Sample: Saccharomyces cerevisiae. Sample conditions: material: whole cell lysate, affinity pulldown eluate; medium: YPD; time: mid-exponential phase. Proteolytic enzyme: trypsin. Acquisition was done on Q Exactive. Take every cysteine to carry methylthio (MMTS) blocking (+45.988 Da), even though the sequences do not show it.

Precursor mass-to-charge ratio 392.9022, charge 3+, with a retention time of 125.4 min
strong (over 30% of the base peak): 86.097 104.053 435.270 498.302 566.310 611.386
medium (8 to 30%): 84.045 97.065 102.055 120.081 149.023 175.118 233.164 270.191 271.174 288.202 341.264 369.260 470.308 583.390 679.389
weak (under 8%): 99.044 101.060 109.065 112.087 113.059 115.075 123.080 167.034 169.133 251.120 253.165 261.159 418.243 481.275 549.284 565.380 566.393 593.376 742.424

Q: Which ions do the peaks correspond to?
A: 175.118 y1 +R, 288.202 y2 +I, 435.270 y3 +F, 566.310 y4 +M, 679.389 y5 +L, 270.191 b2 +RL, 369.260 b3 +V, 498.302 b4 +E, 611.386 b5 +L, 742.424 b6 +M, 271.174 y2-NH3, 418.243 y3-NH3, 549.284 y4-NH3, 253.165 b2-NH3, 481.275 b4-NH3, 593.376 b5-H2O, 341.264 a3, 470.308 a4, 583.390 a5, 233.164 int(FI-CO), 261.159 int(FI), 84.045 E-H2O immonium, 86.097 L/I immonium, 102.055 E immonium, 104.053 M immonium, 112.087 R-NH3 immonium, 120.081 F immonium

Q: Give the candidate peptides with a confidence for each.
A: RLVELMFIR (99%)

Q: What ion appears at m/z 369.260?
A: The ion observed at m/z 369.260 is b3. It represents the first 3 residues (RLV), charge 1+.

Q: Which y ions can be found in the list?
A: y1, y2, y3, y4 and y5.

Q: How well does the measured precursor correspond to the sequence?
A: Expected m/z 392.9022; deviation -0.1 ppm.

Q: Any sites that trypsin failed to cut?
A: Cleavage was missed after R1, for a total of 1.